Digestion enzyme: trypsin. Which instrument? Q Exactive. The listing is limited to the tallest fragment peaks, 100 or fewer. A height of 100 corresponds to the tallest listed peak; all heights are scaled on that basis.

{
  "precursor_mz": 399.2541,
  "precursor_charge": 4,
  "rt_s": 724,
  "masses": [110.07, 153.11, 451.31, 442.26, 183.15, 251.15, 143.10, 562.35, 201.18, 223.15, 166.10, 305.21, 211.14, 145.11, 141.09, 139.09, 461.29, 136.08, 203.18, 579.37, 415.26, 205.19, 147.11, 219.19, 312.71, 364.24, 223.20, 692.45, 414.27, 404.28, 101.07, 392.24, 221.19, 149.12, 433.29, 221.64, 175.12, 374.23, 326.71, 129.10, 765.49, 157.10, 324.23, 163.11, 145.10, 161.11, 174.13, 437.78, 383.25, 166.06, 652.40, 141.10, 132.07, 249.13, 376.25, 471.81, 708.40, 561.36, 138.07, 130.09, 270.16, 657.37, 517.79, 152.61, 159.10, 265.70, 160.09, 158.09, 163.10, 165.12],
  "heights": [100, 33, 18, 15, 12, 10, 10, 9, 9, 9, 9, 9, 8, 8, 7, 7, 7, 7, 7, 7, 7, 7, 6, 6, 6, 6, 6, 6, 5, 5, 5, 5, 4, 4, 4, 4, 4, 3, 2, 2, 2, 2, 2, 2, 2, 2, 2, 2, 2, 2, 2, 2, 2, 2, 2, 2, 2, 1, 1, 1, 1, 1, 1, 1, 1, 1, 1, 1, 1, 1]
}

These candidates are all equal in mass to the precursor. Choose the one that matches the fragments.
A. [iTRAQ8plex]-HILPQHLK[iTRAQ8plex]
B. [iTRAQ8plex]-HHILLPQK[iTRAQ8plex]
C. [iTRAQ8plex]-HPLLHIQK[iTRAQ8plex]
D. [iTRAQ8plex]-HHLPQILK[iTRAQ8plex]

C - [iTRAQ8plex]-HPLLHIQK[iTRAQ8plex].

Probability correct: 0.99
Peak annotations: immonium Q at 101.07 | immonium H at 110.07 | int. PL-CO at 183.15 | int. PL at 211.14 | b1^2 at 221.64 | b2^2 at 270.16 | tag ion at 305.21 | int. PLL at 324.23 | b3^2 at 326.71 | b4^2 at 383.25 | a1 at 414.27 | y4^2 at 415.26 | b1 at 442.26 | y1 at 451.31 | y5^2 at 471.81 | y2-NH3 at 562.35 | y2 at 579.37 | b3 at 652.40 | y3 at 692.45 | b4 at 765.49